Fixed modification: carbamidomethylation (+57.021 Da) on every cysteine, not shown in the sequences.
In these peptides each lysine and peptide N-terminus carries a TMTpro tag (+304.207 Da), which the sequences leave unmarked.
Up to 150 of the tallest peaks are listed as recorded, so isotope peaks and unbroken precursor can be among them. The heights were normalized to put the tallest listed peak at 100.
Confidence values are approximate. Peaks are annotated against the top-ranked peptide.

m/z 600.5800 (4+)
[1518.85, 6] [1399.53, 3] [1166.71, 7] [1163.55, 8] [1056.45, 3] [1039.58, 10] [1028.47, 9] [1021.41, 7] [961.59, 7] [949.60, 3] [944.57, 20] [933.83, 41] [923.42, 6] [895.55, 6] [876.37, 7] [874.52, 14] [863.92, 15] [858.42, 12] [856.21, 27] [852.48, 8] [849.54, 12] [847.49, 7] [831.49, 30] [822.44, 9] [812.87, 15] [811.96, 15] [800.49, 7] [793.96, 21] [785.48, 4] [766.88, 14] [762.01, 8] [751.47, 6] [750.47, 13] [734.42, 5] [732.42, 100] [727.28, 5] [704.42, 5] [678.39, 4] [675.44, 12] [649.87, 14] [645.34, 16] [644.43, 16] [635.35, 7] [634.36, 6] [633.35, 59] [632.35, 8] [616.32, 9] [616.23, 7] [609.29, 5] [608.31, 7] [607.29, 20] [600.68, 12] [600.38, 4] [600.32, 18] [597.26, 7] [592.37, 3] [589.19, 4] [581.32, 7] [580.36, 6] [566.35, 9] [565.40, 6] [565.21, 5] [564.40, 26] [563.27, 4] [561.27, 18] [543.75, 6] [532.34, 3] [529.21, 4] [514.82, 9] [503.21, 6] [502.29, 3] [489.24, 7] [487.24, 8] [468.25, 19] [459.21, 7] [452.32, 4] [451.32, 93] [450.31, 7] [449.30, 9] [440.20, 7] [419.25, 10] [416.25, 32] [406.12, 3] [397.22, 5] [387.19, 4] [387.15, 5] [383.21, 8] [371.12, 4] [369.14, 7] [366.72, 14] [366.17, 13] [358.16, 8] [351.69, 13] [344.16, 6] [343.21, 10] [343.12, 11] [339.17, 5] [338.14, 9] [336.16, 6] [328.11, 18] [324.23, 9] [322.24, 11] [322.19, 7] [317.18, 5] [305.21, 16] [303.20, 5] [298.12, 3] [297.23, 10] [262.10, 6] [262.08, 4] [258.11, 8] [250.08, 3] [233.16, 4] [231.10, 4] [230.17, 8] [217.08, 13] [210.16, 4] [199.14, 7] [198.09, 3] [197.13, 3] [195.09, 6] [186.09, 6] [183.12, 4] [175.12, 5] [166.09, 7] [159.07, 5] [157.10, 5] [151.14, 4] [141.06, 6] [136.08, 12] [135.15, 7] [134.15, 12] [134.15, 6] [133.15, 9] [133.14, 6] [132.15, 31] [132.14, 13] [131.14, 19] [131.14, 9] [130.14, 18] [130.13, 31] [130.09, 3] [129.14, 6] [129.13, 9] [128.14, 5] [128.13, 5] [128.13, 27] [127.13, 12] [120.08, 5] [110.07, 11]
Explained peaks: 451.32 y1 +K; 564.40 y2 +I; 750.47 y4 +GE; 849.54 y5 +V; 419.25 b1 +N; 633.35 b3 +VD; 732.42 b4 +V; 831.49 b5 +V; 944.57 b6 +L; 675.44 y3-H2O; 616.32 b3-NH3; 704.42 a4; 358.16 int(LED); 387.19 int(TVGE); 459.21 int(LEDT); 305.21 intact tag; 127.13 tag reporter; 128.13 tag reporter; 128.13 tag reporter; 128.14 tag reporter; 129.13 tag reporter; 129.14 tag reporter; 130.13 tag reporter; 130.14 tag reporter; 131.14 tag reporter; 131.14 tag reporter; 132.14 tag reporter; 132.15 tag reporter; 133.14 tag reporter; 133.15 tag reporter; 134.15 tag reporter; 134.15 tag reporter; 135.15 tag reporter; 452.32 y1 M+1; 565.40 y2 M+1; 634.36 b3 M+1; 751.47 y4 M+1
Call: NVDVVLEDTCTVGEIK
ID confidence: 0.99
Modifications: only the fixed ones
Formula: C91[13C]14H177N21[15N]4O35S
Calculated monoisotopic mass: 2398.2911 Da
Precursor error: -0.1 ppm
Explained intensity: 41%
Source protein: FAS-associated factor 1 (FAF1, Q9UNN5)
Protein positions: 111-126
Protein's organism: Homo sapiens
Observed mass: 2398.291 Da

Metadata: The analysed material came from Homo sapiens. Recorded for this sample: run type: fraction series; material: spinal cord tissue; extract: high-pH reversed-phase peptide fraction; fraction: 60. Enzyme: trypsin. MS/MS on Orbitrap Astral, fragmentation by HCD.